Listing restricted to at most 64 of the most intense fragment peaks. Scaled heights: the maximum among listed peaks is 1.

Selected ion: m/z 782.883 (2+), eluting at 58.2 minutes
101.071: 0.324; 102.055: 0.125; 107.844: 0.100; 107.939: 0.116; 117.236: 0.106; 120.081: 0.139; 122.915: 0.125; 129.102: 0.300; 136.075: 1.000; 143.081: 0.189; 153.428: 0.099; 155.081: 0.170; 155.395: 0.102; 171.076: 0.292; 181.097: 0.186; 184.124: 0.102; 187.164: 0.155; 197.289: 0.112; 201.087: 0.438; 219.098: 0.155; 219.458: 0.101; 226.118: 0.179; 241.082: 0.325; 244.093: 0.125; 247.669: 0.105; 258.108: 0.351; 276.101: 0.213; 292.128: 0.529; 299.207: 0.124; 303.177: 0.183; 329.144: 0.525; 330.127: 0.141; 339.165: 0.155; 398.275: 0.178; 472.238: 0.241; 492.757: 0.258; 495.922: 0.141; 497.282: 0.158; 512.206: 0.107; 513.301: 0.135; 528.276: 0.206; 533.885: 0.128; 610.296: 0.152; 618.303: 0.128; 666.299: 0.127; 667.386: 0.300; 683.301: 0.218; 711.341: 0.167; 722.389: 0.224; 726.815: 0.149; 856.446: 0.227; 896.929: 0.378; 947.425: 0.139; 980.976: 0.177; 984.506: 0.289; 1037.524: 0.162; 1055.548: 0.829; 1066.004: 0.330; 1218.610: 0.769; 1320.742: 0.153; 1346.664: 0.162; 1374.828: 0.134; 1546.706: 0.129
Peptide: KGIVDQSQQAYQEA, 99%
Calculated monoisotopic mass: 1563.7529 Da
Bond coverage: 8 of 13
Taxon: Homo sapiens
Specificity: one end was not made by the enzyme
Order not shown by the fragments: K1-I3, Q6-Q8, E13-A14
Peaks accounted for: y(2) at 219.098 | b(3) at 299.207 | b(4) at 398.275 | b(5) at 513.301 | b(8) at 856.446 | b(9) at 984.506 | b(9)^2+ at 492.757 | b(10) at 1055.548 | b(10)^2+ at 528.276 | b(11) at 1218.610 | b(12) at 1346.664 | y(2)-18 at 201.087 | y(3)-18 at 329.144 | y(3)-17 at 330.127 | b(10)-18 at 1037.524 | immonium Q at 101.071 | immonium E at 102.055 | immonium Y at 136.075

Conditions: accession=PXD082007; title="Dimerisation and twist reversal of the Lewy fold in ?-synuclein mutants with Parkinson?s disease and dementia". The sample under study is from Homo sapiens. Sample details: material: brain; extract: sarkosyl-insoluble fraction; clinical group: Parkinson's disease; method: label-free LC-MS/MS, Q Exactive Plus. The peptides result from digestion with trypsin. The fragmentation method was HCD.